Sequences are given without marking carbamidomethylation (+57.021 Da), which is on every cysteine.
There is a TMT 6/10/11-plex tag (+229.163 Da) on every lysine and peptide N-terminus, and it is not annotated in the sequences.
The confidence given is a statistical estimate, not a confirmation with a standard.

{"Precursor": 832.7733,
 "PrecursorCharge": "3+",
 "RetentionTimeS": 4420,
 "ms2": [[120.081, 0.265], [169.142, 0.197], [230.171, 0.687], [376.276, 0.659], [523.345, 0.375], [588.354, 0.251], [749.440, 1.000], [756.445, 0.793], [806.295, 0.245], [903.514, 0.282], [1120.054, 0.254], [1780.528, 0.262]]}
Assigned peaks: 120.081 [imm(F)], 230.171 [cleaved tag], 376.276 [y1], 523.345 [y2], 588.354 [b4], 749.440 [y4], 756.445 [b6], 903.514 [b7]
Suggested sequence: VATSPAFTGQLCDVAPEFK - 0.90
PTMs: only the fixed ones | Precursor mass error: -6.2 ppm | Explained intensity: 82% | Bond coverage: 6 of 18 | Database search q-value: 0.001 | Protein: Atlastin-3 isoform X1 (atl3, A0AC58H670) | Position in protein: 250-268 | Protein's organism: Danio rerio | Residues the ladder does not order: V1-S4, P5-A6, T8-A15, P16-E17

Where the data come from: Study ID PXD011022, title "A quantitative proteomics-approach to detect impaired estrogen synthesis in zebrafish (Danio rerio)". The material is from Danio rerio. The peptides come from proteins digested with trypsin. Instrument of acquisition: Q Exactive.